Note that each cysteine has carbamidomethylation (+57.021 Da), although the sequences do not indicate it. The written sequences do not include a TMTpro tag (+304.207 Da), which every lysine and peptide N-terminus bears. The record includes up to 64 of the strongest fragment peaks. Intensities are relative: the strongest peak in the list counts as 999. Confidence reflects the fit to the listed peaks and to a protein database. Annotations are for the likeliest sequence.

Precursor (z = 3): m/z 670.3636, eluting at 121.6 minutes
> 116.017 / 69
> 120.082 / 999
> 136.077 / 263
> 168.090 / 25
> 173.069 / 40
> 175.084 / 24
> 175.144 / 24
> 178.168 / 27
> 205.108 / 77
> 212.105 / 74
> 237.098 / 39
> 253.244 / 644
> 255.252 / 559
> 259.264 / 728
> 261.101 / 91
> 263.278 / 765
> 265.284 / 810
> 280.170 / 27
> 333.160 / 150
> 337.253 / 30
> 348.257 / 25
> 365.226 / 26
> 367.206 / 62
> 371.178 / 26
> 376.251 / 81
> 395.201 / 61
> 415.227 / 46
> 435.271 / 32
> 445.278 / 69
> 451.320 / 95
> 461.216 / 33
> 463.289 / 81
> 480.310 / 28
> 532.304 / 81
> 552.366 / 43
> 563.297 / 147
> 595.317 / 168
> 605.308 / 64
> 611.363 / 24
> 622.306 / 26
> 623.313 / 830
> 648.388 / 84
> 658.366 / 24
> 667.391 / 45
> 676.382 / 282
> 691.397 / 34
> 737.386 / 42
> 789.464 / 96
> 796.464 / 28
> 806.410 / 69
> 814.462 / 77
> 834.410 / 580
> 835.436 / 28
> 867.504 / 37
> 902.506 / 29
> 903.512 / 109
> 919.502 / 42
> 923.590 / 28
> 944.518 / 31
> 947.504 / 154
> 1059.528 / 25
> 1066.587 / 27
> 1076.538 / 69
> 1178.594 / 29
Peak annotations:
451.320: y1
552.366: y2
667.391: y3
814.462: y4
563.297: b2
676.382: b3
789.464: b4
903.512: b5
1066.587: b6
658.366: b3-H2O
1178.594: b7-NH3
648.388: a3
120.082: imm F
136.077: imm Y
Peptide matches:
* EEIINYEFDTK: 0.99
Mods: only the fixed ones
Mass error: +2.0 ppm
Explained intensity: 24%
Cleavages seen: 9 of 10
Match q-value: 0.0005
Neutral mass: 2008.069 Da

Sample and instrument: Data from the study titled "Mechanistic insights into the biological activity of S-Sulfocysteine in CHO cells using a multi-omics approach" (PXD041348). The sample is from Cricetulus griseus. Sample details: run type: fraction series; strain: CHO-K1 GS; material: cells; extract: tryptic peptides, high pH reversed-phase fraction; fraction: fraction 2. Proteolysis was carried out with trypsin. The spectra were recorded on timsTOF Pro.